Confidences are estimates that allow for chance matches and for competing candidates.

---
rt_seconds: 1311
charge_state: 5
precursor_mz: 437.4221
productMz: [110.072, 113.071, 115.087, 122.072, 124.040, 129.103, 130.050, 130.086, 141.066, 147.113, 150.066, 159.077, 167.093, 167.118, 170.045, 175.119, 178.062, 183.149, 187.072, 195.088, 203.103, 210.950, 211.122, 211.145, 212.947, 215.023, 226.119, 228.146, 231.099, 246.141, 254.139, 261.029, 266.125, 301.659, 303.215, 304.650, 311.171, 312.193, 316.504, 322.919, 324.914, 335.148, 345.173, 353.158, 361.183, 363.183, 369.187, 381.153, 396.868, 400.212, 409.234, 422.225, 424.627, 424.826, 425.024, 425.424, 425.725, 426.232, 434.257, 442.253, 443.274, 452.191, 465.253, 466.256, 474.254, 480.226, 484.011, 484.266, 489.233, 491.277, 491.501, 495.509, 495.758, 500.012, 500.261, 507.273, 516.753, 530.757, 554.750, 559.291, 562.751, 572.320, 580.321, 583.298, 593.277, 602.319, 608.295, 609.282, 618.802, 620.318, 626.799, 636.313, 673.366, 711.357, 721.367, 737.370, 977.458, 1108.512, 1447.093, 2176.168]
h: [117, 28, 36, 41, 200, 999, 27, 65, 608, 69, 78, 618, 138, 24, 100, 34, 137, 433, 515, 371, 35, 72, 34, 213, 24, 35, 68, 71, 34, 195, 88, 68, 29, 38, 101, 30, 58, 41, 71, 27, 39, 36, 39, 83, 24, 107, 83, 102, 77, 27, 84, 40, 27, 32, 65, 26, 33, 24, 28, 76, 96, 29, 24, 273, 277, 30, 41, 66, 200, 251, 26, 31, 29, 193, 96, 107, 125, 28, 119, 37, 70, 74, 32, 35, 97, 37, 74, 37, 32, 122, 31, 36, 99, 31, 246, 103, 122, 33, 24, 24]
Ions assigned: 147.113: y1 | 303.215: y2 | 434.257: y3 | 491.277: y4 | 246.141: y4++ | 620.318: y5 | 721.367: y6 | 466.256: y8++ | 311.171: y8+++ | 400.212: y18^5 | 187.072: b2 | 381.153: b4 | 452.191: b5 | 608.295: b6 | 304.650: b6++ | 977.458: b10 | 489.233: b10++ | 562.751: b11++ | 626.799: b12++ | 129.103: y1-H2O | 130.086: y1-NH3 | 474.254: y4-NH3 | 301.659: y5-H2O++ | 480.226: b10-H2O++ | 159.077: a2 | 353.158: a4 | 424.627: p-CH4SO^5 | 266.125: int GHA | 312.193: int PLT | 345.173: int GMR | 422.225: int GHAR | 110.072: imm H | 424.826: p-CH4SO^5 isotope | 425.024: p-CH4SO^5 2nd isotope
Top hit: GEGHARPQSGM[Oxidation]KPLTEGMRK
ID confidence: 95%
Modifications: oxidation on M11; Chemical formula: C89H151N31O29S2; Precursor mass error: +0.3 ppm; Backbone bonds with an ion: 13 of 19; Species: Homo sapiens; Measured neutral mass: 2182.074 Da

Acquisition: The sample derives from Homo sapiens. The fragments were produced by HCD.